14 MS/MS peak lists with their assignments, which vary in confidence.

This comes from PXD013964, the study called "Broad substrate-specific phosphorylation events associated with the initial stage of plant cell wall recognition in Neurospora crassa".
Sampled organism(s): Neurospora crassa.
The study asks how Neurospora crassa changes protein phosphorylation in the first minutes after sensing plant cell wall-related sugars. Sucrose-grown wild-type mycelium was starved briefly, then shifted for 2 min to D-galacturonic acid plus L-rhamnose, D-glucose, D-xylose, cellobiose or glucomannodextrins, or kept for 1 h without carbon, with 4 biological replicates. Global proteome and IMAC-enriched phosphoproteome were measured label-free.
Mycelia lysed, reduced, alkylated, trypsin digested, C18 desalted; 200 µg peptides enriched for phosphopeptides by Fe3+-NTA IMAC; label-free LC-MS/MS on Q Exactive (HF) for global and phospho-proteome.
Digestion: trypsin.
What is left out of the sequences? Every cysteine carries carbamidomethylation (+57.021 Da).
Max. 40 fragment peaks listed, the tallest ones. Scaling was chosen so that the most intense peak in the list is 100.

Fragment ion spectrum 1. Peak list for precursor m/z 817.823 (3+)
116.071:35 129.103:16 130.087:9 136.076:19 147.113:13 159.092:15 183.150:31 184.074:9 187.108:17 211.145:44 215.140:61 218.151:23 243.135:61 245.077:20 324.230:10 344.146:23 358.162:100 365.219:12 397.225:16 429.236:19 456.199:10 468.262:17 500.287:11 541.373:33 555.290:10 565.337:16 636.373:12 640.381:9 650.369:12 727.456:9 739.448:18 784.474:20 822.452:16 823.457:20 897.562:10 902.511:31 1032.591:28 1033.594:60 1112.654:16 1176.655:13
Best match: KLAGQAAVYPLVAGTLLGWPLIAK as its M+1 isotope (probable, 90%)
Marked peaks:
| m/z | ion |
|---|---|
| 129.10 | y1-H2O |
| 130.09 | y1-NH3 |
| 136.08 | immonium Y |
| 147.11 | y1 |
| 159.09 | immonium W |
| 218.15 | y2 |
| 324.23 | int PLI |
| 397.23 | int WPL |
| 500.29 | b10++ |
| 541.37 | y5 |
| 640.38 | b7 |
| 727.46 | y6 |
| 739.45 | b8 |
| 784.47 | y7 |
| 897.56 | y8 |
| 902.51 | b9 |
| 1032.59 | y20-NH3++ |
| 1112.65 | b11 |

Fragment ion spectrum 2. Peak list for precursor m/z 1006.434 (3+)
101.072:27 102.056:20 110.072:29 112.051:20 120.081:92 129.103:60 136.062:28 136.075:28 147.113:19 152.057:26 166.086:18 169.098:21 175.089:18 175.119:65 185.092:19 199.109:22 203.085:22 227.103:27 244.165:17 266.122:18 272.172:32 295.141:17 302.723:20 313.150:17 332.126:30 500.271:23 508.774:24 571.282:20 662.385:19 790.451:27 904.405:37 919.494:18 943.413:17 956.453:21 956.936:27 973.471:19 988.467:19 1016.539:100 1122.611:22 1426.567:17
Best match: MAEYMASQQDEVNSS(ph)TFPEQTSSLVR as its M+2 isotope (outside chance, 35%); else MAEYMASQQDEVNS(ph)STFPEQTSSLVR as its M+2 isotope (outside chance, 15%); else MAEYMASQQDEVNSST(ph)FPEQTSSLVR as its M+2 isotope (outside chance, 15%); else MAEYMAS(ph)QQDEVNSSTFPEQTSSLVR as its M+2 isotope (outside chance, 15%); else other (outside chance, 20%)
Marked peaks for the leading candidate:
| m/z | ion |
|---|---|
| 101.07 | immonium Q |
| 102.06 | immonium E |
| 120.08 | immonium F |
| 136.08 | immonium Y |
| 175.09 | a2 |
| 175.12 | y1 |
| 203.09 | b2 |
| 332.13 | b3 |
| 508.77 | y9++ |
| 662.39 | y6 |
| 790.45 | y7 |
| 919.49 | y8 |
| 1016.54 | y9 |

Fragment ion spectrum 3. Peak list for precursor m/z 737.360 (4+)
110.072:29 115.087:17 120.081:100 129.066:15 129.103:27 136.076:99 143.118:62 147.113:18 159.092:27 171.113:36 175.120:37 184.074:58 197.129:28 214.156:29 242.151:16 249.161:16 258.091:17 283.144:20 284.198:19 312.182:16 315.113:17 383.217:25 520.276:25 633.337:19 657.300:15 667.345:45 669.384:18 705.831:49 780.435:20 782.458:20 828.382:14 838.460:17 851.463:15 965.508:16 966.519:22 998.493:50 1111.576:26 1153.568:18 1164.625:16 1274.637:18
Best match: GIANLREEDIYLFPCGMNAIFHAHR as its M+2 isotope (secure, 99%)
Marked peaks:
| m/z | ion |
|---|---|
| 110.07 | immonium H |
| 120.08 | immonium F |
| 136.08 | immonium Y |
| 143.12 | a2 |
| 171.11 | b2 |
| 175.12 | y1 |
| 214.16 | a3 |
| 242.15 | b3 |
| 258.09 | int PC |
| 312.18 | y2 |
| 315.11 | int PCG |
| 383.22 | y3 |
| 520.28 | y4 |
| 657.30 | y11++ |
| 667.35 | y5 |
| 705.83 | y12++ |
| 780.44 | y6 |
| 851.46 | y7 |
| 965.51 | y8 |
| 966.52 | y8 isotope |
| 998.49 | b9 |
| 1111.58 | b10 |
| 1153.57 | y10 |
| 1274.64 | b11 |

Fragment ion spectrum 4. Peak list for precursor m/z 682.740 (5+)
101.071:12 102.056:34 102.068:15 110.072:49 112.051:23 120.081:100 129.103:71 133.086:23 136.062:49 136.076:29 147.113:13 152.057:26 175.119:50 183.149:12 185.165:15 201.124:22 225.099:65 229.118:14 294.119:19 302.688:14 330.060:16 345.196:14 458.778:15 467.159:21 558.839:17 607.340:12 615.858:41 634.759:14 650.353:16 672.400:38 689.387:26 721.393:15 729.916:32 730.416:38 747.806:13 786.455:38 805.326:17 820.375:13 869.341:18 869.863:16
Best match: SHS(ph)FSYPRPEPENEVLDINSIKVPGGFRR as its M+2 isotope (uncertain, 55%); else SHSFS(ph)YPRPEPENEVLDINSIKVPGGFRR as its M+2 isotope (outside chance, 15%); else SHSFSY(ph)PRPEPENEVLDINSIKVPGGFRR as its M+2 isotope (outside chance, 15%); else other (outside chance, 15%)
Marked peaks for the leading candidate:
| m/z | ion |
|---|---|
| 102.06 | immonium E |
| 110.07 | immonium H |
| 120.08 | immonium F |
| 136.08 | immonium Y |
| 175.12 | y1 |
| 201.12 | int SI |
| 225.10 | b2 |
| 229.12 | int EV |
| 294.12 | b3-H3PO4 |
| 345.20 | y6++ |
| 458.78 | y8++ |
| 558.84 | y10++ |
| 607.34 | y11-NH3++ |
| 615.86 | y11++ |
| 634.76 | b10++ |
| 672.40 | y12++ |
| 689.39 | y6 |
| 721.39 | y13-NH3++ |
| 729.92 | y13++ |
| 730.42 | y13++ isotope |
| 747.81 | b12++ |
| 786.46 | y14++ |

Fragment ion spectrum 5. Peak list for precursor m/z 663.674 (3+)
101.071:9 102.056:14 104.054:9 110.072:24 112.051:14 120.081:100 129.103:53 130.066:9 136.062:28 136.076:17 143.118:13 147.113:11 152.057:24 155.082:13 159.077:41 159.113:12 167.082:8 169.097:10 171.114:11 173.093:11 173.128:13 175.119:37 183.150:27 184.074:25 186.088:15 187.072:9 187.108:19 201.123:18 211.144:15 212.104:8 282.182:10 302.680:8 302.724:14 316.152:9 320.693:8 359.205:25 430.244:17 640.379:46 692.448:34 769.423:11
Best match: VSIDLSNLS(ph)PIEPLAPSR as its M+1 isotope (favoured, 80%); else other (outside chance, 20%)
Marked peaks:
| m/z | ion |
|---|---|
| 102.06 | immonium E |
| 159.11 | a2 |
| 169.10 | b2-H2O |
| 175.12 | y1 |
| 187.11 | b2 |
| 282.18 | b3-H2O |
| 316.15 | int SID |
| 320.69 | y6++ |
| 359.21 | y3 |
| 430.24 | y4 |
| 640.38 | y6 |
| 769.42 | y7 |

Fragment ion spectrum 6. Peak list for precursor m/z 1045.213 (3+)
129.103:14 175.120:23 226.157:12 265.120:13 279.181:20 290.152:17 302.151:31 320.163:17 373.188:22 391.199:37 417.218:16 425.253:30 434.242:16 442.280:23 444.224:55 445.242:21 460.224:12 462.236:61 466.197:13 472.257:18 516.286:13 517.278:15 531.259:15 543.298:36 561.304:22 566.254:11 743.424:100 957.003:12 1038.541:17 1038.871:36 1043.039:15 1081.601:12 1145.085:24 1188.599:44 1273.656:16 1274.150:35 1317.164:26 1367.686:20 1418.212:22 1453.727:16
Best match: KPATTSGLSGFTAAAAGGSSSSRPAPVTVPSASR as its M+2 isotope (probable, 90%)
Marked peaks:
| m/z | ion |
|---|---|
| 175.12 | y1 |
| 226.16 | b2 |
| 279.18 | b3-H2O |
| 302.15 | int FTA-H2O |
| 320.16 | int FTA |
| 391.20 | int FTAA |
| 517.28 | y5 |
| 957.00 | y21++ |
| 1038.54 | precursor-H2O+++ |
| 1038.87 | precursor-NH3+++ |
| 1043.04 | y23++ |
| 1081.60 | y11 |
| 1145.09 | y25++ |
| 1188.60 | y26++ |
| 1273.66 | y28++ |
| 1274.15 | y28++ isotope |
| 1317.16 | y29++ |
| 1367.69 | y30++ |
| 1418.21 | y31++ |
| 1453.73 | y32++ |

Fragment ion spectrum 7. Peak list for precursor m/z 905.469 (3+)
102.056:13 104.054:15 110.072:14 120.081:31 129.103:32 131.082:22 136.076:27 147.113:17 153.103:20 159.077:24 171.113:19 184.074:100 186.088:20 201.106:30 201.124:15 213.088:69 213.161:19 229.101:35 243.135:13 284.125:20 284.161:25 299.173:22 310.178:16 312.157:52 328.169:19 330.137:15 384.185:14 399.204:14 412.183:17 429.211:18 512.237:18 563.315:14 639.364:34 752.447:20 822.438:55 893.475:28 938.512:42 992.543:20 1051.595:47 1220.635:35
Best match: HFLAGILEGLPDVMPMVAPTINSYK as its M+1 isotope (favoured, 70%); else other (outside chance, 30%)
Marked peaks:
| m/z | ion |
|---|---|
| 102.06 | immonium E |
| 104.05 | immonium M |
| 110.07 | immonium H |
| 120.08 | immonium F |
| 129.10 | y1-H2O |
| 136.08 | immonium Y |
| 147.11 | y1 |
| 310.18 | y2 |
| 312.16 | int PDV |
| 328.17 | int VMP |
| 399.20 | int PMVA |
| 639.36 | b6 |
| 752.45 | b7 |
| 822.44 | y7 |
| 893.48 | y8 |
| 938.51 | b9 |
| 992.54 | y9 |
| 1051.60 | b10 |
| 1220.64 | y11 |

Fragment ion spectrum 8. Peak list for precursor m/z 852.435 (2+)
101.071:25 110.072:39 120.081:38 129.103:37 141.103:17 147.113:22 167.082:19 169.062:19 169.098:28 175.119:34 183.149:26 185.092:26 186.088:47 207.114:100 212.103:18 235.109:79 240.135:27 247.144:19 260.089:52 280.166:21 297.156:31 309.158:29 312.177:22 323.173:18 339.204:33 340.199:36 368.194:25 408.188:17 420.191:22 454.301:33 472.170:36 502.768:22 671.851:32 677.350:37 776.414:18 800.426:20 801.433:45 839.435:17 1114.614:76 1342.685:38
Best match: ETSGDVPLQVSTNVEK as its M+1 isotope (probable, 90%)
Marked peaks:
| m/z | ion |
|---|---|
| 101.07 | immonium Q |
| 129.10 | y1-H2O |
| 147.11 | y1 |
| 472.17 | b5-H2O |
| 677.35 | y6 |
| 776.41 | y7 |
| 1114.61 | y10 |

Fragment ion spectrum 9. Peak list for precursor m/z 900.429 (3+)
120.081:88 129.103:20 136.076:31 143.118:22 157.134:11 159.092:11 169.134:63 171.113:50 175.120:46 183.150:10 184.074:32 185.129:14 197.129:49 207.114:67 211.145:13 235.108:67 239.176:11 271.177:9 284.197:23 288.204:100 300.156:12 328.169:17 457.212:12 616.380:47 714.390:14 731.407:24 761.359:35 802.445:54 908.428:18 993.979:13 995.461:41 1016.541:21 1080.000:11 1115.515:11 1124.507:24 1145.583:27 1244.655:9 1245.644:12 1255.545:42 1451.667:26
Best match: VALADAGDGISDSNFVEDVADNTILR, carrying a sodium ion in place of a proton (+21.982 Da) at an undetermined site (probable, 90%)
Marked peaks:
| m/z | ion |
|---|---|
| 120.08 | immonium F |
| 143.12 | a2 |
| 157.13 | int AL-CO |
| 171.11 | b2 |
| 175.12 | y1 |
| 185.13 | int AL |
| 271.18 | y2-NH3 |
| 284.20 | b3 |
| 288.20 | y2 |
| 300.16 | int LAD |
| 616.38 | y5 |
| 731.41 | y6 |
| 802.45 | y7 |
| 993.98 | y18++ |
| 1016.54 | y9 |
| 1080.00 | y20++ |
| 1115.52 | y21++ |
| 1145.58 | y10 |
| 1244.66 | y11 |

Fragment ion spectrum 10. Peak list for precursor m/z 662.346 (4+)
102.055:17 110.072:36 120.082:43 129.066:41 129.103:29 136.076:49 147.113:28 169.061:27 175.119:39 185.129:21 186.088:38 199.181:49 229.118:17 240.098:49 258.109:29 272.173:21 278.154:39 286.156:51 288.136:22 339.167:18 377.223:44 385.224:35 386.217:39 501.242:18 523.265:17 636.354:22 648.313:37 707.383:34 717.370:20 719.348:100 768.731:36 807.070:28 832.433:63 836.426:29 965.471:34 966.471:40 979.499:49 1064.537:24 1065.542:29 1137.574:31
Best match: LLDGPYGEVTEVYSRPSRPGSIPR as its M+1 isotope (outside chance, 35%); else AIEAFRGVPFAQTTGGENRFRPPK (outside chance, 5%); else other (uncertain, 60%)
Marked peaks for the leading candidate:
| m/z | ion |
|---|---|
| 102.06 | immonium E |
| 136.08 | immonium Y |
| 175.12 | y1 |
| 199.18 | a2 |
| 272.17 | y2 |
| 717.37 | y19+++ |
| 768.73 | y21+++ |
| 807.07 | y22+++ |

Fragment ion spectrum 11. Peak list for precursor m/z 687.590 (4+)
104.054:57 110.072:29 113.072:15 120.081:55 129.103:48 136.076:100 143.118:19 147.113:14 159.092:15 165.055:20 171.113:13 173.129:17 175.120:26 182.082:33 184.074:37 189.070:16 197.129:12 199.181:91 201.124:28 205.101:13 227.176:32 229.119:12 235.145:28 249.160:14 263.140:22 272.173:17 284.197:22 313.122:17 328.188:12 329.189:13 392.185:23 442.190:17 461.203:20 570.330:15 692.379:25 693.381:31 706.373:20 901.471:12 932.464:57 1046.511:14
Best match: ILGMVNPGLHYFDDKNPETFWPR as its M+1 isotope (favoured, 65%); else ILGMVN(deam)PGLHYFDDKNPETFWPR (outside chance, 25%)
Marked peaks for the leading candidate:
| m/z | ion |
|---|---|
| 104.05 | immonium M |
| 110.07 | immonium H |
| 120.08 | immonium F |
| 136.08 | immonium Y |
| 143.12 | int LG-CO |
| 159.09 | immonium W |
| 171.11 | int LG |
| 175.12 | y1 |
| 189.07 | int GM |
| 199.18 | a2 |
| 227.18 | b2 |
| 272.17 | y2 |
| 284.20 | b3 |
| 706.37 | y5 |
| 932.46 | y7 |
| 1046.51 | y8 |

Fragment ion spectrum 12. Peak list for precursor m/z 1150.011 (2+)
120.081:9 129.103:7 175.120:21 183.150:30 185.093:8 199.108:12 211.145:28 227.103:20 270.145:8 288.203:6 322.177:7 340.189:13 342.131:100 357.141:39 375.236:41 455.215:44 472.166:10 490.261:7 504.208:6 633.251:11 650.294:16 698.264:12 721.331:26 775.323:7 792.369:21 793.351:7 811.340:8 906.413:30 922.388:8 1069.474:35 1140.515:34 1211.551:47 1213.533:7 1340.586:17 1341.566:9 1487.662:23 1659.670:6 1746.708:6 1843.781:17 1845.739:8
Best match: LPEDPSGDFEAAYNAACDSIR as its M+1 isotope (secure, 99%)
Marked peaks:
| m/z | ion |
|---|---|
| 120.08 | immonium F |
| 175.12 | y1 |
| 183.15 | a2 |
| 185.09 | int PS |
| 199.11 | int PE-CO |
| 211.15 | b2 |
| 227.10 | int PE |
| 288.20 | y2 |
| 322.18 | b3-H2O |
| 340.19 | b3 |
| 342.13 | int PED |
| 357.14 | int DPSG |
| 375.24 | y3 |
| 455.22 | b4 |
| 490.26 | y4 |
| 504.21 | int PSGDF |
| 633.25 | int PSGDFE |
| 650.29 | y5 |
| 721.33 | y6 |
| 792.37 | y7 |
| 811.34 | b8 |
| 906.41 | y8 |
| 1069.47 | y9 |
| 1140.52 | y10 |
| 1211.55 | y11 |
| 1340.59 | y12 |
| 1487.66 | y13 |
| 1843.78 | y17 |

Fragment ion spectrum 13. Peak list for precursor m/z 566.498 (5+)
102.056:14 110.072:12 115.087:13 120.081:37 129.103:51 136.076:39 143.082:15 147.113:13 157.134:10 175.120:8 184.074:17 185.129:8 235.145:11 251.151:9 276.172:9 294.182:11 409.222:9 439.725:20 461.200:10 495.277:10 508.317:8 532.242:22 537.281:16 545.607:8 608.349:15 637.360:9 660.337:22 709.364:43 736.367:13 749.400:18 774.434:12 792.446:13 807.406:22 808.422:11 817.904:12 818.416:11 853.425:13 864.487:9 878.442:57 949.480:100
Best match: KVLHIDRNDHYGGEAASVNLETLFK as its M+2 isotope (probable, 90%)
Marked peaks:
| m/z | ion |
|---|---|
| 102.06 | immonium E |
| 110.07 | immonium H |
| 120.08 | immonium F |
| 129.10 | y1-H2O |
| 136.08 | immonium Y |
| 147.11 | y1 |
| 276.17 | y2-H2O |
| 294.18 | y2 |
| 508.32 | y4 |
| 545.61 | b14+++ |
| 637.36 | y5 |
| 807.41 | b22+++ |
| 817.90 | b14++ |
| 853.43 | b15++ |
| 864.49 | y7 |

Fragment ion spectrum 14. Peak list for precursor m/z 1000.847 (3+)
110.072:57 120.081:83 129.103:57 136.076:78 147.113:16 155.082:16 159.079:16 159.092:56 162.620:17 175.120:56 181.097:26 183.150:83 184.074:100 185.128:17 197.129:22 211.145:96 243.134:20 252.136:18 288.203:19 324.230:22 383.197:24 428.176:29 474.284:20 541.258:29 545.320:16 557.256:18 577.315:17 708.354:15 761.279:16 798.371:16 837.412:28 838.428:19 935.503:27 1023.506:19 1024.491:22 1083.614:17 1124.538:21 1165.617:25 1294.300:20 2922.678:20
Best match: LEPTAPGGTDLIPILCLNTWEYAWLR as its M+1 isotope (favoured, 65%); else LEPTAPGGTDLIPILCLN(deam)TWEYAWLR (outside chance, 20%)
Marked peaks for the leading candidate:
| m/z | ion |
|---|---|
| 136.08 | immonium Y |
| 159.09 | immonium W |
| 175.12 | y1 |
| 243.13 | b2 |
| 288.20 | y2 |
| 324.23 | int LIP |
| 428.18 | int PGGTD |
| 474.28 | y3 |
| 541.26 | int PGGTDL |
| 545.32 | y4 |
| 1023.51 | y7 |
| 1124.54 | y8 |
| 1165.62 | b12 |